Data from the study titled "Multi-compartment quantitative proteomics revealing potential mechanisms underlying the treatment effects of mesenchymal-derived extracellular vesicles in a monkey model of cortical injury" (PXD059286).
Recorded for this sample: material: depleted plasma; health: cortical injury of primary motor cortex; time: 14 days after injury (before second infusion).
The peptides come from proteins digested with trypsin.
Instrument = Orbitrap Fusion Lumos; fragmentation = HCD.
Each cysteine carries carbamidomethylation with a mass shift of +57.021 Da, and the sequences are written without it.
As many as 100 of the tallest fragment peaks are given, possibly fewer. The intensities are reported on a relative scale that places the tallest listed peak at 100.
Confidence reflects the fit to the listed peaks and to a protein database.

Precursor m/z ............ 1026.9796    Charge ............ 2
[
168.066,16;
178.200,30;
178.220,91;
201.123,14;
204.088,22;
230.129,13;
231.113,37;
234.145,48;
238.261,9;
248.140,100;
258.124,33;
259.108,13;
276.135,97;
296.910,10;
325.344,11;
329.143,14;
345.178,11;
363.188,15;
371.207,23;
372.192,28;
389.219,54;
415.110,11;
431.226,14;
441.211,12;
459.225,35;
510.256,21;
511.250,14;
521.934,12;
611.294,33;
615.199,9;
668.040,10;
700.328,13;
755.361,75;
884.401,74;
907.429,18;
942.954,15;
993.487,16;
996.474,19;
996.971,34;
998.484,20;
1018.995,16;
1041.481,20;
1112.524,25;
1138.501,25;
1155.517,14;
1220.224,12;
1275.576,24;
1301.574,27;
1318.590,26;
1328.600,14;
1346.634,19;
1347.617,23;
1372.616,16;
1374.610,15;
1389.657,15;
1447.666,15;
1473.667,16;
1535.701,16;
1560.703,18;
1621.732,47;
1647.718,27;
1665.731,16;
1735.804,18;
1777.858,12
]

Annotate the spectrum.
a2 = 248.140, b2 = 276.135, y7 = 755.361, y8 = 884.401, b3 = 389.219, y2 = 234.145, b4-NH3 = 459.225, b2-H2O = 258.124, b3-NH3 = 372.192, y15-NH3 = 1647.718, y11-NH3 = 1301.574, y11 = 1318.590, y10-NH3 = 1138.501, b3-H2O = 371.207, y4 = 510.256, y9 = 1041.481, y13-NH3 = 1473.667, y12-NH3 = 1372.616, y3 = 363.188, int IS = 201.123, y10 = 1155.517, b2-NH3 = 259.108, y3-H2O = 345.178

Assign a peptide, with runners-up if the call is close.
1. QFISSTAYNR(cit)EGSTFESK, probability 90%

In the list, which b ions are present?
b2 and b3.